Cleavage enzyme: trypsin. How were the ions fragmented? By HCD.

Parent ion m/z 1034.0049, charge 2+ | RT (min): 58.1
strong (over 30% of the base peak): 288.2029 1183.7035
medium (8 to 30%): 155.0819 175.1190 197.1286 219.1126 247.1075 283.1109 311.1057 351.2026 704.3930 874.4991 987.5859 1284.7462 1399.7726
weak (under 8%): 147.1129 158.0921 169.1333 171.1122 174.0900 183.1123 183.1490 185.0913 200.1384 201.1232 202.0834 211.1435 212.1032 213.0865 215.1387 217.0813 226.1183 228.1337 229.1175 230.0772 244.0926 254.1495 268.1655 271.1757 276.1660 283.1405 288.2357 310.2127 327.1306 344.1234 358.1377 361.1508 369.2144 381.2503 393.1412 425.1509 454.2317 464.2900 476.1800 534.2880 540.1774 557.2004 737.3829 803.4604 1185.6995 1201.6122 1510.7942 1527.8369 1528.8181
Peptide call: M(+15.99)YNDQDTPVIAVSLTDIR
Estimated confidence: near certain, 99%
Formula: C88H143N23O32S
Bonds covered: 12 of 17
Neutral mass: 2065.995 Da
Order taken from the database: M1-Y2, P8-V9, S13-D16
What each peak is: 158.0921 = y1-NH3, 169.1333 = int(PV-CO), 171.1122 = int(AV), 175.1190 = y1, 183.1123 = int(SL-H2O), 197.1286 = int(PV), 201.1232 = int(SL), 202.0834 = int(ND-CO), 215.1387 = int(LT), 217.0813 = int(DT), 229.1175 = int(DI), 230.0772 = int(ND), 244.0926 = int(DQ), 247.1075 = b2-CH4SO, 271.1757 = y2-NH3, 283.1109 = a2, 288.2029 = y2, 310.2127 = int(PVI), 311.1057 = b2, 358.1377 = int(NDQ), 361.1508 = b3-CH4SO, 381.2503 = int(PVIA), 393.1412 = int(YND), 425.1509 = b3, 476.1800 = b4-CH4SO, 540.1774 = b4, 704.3930 = y6, 803.4604 = y7, 874.4991 = y8, 987.5859 = y9, 1183.7035 = y11, 1284.7462 = y12, 1399.7726 = y13, 1527.8369 = y14